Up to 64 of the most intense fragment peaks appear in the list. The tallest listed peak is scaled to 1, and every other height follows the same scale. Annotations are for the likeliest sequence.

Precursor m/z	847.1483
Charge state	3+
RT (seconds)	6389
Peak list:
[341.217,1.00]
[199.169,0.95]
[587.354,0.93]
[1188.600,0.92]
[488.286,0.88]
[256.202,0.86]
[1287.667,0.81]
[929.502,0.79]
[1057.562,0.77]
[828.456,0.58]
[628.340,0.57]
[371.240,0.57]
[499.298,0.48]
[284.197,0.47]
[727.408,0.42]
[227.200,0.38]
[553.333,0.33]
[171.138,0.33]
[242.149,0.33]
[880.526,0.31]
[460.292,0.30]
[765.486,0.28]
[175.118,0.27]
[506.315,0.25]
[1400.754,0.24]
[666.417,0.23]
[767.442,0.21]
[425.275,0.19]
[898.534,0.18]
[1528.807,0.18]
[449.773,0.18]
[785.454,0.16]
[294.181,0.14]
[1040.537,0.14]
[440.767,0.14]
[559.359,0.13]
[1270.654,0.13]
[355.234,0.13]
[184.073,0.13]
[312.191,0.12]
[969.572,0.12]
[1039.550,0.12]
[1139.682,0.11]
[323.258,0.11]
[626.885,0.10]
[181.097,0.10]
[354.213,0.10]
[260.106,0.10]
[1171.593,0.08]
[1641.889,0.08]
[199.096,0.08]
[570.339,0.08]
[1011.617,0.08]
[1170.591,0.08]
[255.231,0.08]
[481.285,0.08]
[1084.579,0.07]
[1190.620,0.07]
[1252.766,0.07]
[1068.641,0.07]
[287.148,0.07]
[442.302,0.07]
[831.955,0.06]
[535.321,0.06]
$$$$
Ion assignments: {"175.118": "y1", "371.240": "y3", "499.298": "y4", "628.340": "y5", "727.408": "y6", "828.456": "y7", "929.502": "y8", "1057.562": "y9", "1188.600": "y10", "1287.667": "y11", "1400.754": "y12", "1528.807": "y13", "1641.889": "y14", "284.197": "b2", "341.217": "b3", "488.286": "b4", "587.354": "b5", "785.454": "b7", "898.534": "b8", "1011.617": "b9", "1139.682": "b10", "1252.766": "b11", "354.213": "y3-NH3", "481.285": "y4-H2O", "1039.550": "y9-H2O", "1040.537": "y9-NH3", "1170.591": "y10-H2O", "1270.654": "y11-NH3", "767.442": "b7-H2O", "880.526": "b8-H2O", "256.202": "a2", "460.292": "a4", "559.359": "a5", "242.149": "internal LQ", "260.106": "internal MQ", "294.181": "internal PTI-H2O", "312.191": "internal PTI", "355.234": "internal ILQ", "425.275": "internal PTIL", "553.333": "internal PTILQ", "666.417": "internal PTILQI", "1171.593": "y10-H2O M+1"}
Best hit: (cam)-IIGFVPTILQIVMQTTVEQPVR (tentative)
Observed mass: 2538.423 Da

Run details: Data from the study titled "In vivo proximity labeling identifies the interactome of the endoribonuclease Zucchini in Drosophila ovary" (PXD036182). The sample was taken from Drosophila melanogaster. Conditions of this sample: material: ovary; extract: streptavidin-enriched biotinylated peptides. Peptides were generated by digestion with trypsin. Fragmentation: HCD; instrument: Orbitrap Eclipse.